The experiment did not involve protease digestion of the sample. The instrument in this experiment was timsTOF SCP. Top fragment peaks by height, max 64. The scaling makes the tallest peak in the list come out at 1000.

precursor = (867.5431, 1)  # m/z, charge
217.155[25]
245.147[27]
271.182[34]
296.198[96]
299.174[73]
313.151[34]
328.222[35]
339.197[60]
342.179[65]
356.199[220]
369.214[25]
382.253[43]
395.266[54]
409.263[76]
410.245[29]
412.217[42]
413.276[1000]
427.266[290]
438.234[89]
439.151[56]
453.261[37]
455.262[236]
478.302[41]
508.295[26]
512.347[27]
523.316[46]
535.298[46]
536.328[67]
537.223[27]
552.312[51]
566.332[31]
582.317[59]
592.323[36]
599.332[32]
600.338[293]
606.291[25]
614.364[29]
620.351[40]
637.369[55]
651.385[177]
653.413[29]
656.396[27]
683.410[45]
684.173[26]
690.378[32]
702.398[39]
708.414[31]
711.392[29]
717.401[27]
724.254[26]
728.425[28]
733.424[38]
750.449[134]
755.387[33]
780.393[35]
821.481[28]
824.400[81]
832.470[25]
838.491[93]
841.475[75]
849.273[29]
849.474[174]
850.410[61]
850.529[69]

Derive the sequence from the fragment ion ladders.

The precursor appears at m/z 867.5431 with charge 1+; its neutral mass is 866.536 Da.

y series, C-terminal residue first, counted from water plus a proton (19.018):
y2 217.155: +198.137 = perhaps V + V
y4 413.276: +196.121 = a gap, perhaps P + V
y5 512.347: +99.071 = V
y7 683.410: +171.063 = a gap, perhaps G + N
Last y ion to whole peptide (MH+): 184.13 = a gap, perhaps A + L/I

b-ion ladder, read starting at the N-terminus, from a single proton (1.007):
b ion 299.174: +298.167 = a stretch of undetermined residues
b ion 356.199: +57.025 = G
b ion 455.262: +99.063 = V
b ion 552.312: +97.050 = P
b ion 651.385: +99.073 = V
b ion 750.449: +99.064 = V
The gap from the last b ion to the whole peptide (MH+, less water) is 99.08, which corresponds to V

Between the cleavages of b 299.174 and y 683.410, by the precursor mass: 114.03 = N

What the steps support is [184.13 Da]NGVPVVV; they leave the rest open.

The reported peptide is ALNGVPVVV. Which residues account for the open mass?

184.13 Da is AL, whose residues add up to 184.121.
Calculated mass 866.523 Da; observed 866.536 Da.

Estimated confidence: 99%
Peak assignments:
m/z 217.155: y2
m/z 271.182: a3
m/z 296.198: int VPV
m/z 299.174: b3
m/z 356.199: b4
m/z 395.266: y4-H2O
m/z 413.276: y4
m/z 427.266: a5
m/z 438.234: b5-NH3
m/z 455.262: b5
m/z 512.347: y5
m/z 535.298: b6-NH3
m/z 552.312: b6
m/z 651.385: b7
m/z 683.410: y7
m/z 733.424: b8-NH3
m/z 750.449: b8